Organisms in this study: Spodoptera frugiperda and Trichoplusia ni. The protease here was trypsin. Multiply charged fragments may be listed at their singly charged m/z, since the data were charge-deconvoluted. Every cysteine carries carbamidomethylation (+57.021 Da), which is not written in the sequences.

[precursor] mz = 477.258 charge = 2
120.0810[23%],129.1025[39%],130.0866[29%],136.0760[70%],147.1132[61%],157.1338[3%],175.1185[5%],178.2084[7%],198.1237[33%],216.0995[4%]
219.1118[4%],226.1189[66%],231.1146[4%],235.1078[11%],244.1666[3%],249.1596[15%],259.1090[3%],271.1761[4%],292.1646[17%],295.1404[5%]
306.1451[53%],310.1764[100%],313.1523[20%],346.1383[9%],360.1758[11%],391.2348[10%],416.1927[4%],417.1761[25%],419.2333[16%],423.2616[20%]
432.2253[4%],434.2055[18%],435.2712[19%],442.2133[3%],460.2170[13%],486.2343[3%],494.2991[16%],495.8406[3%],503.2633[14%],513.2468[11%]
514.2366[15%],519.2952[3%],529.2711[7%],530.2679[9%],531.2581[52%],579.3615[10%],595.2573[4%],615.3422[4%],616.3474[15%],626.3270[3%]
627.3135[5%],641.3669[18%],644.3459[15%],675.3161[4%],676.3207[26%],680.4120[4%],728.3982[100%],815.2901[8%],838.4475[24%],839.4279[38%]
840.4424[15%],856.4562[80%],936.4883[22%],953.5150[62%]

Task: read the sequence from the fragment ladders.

Precursor m/z 477.258, charge 2+, neutral mass 952.501 Da.

The y series goes from the C-terminus, and its starting value is water plus a proton (19.018):
y1 147.1132: +128.0954 = K
y2 310.1764: +163.0632 = Y
y3 423.2616: +113.0852 = L/I
y4 494.2991: +71.0375 = A
y5 641.3669: +147.0678 = F
y6 728.3982: +87.0313 = S
y7 856.4562: +128.0580 = Q
From the last y ion up to MH+: 97.05 = P

Series: b; read from: N-terminus; start: a proton (1.007):
b2 226.1189: +225.1116 = a gap that could be P + Q
b3 313.1523: +87.0334 = S
b4 460.2170: +147.0647 = F
b5 531.2581: +71.0411 = A
b6 644.3459: +113.0878 = L/I
From the last b ion up to MH+ less water: 291.15 = a gap that could be K + Y

The sequence assigned to this spectrum is PQSFAIYK, and its computed mass is 952.502 Da. Caveat: nothing in these steps tells L from I.

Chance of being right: 99%
Assigned peaks: 147.1132 y1 +K; 310.1764 y2 +Y; 423.2616 y3 +I; 494.2991 y4 +A; 641.3669 y5 +F; 728.3982 y6 +S; 856.4562 y7 +Q; 226.1189 b2 +PQ; 313.1523 b3 +S; 460.2170 b4 +F; 531.2581 b5 +A; 644.3459 b6 +I; 129.1025 y1-18; 130.0866 y1-17; 292.1646 y2-18; 838.4475 y7-18; 839.4279 y7-17; 295.1404 b3-18; 442.2133 b4-18; 513.2468 b5-18; 514.2366 b5-17; 626.3270 b6-18; 627.3135 b6-17; 198.1237 a2; 432.2253 a4; 503.2633 a5; 616.3474 a6; 953.5150 precursor; 216.0995 internal QS; 219.1118 internal FA; 235.1078 internal SF; 306.1451 internal SFA; 434.2055 internal QSFA; 120.0810 F immonium; 136.0760 Y immonium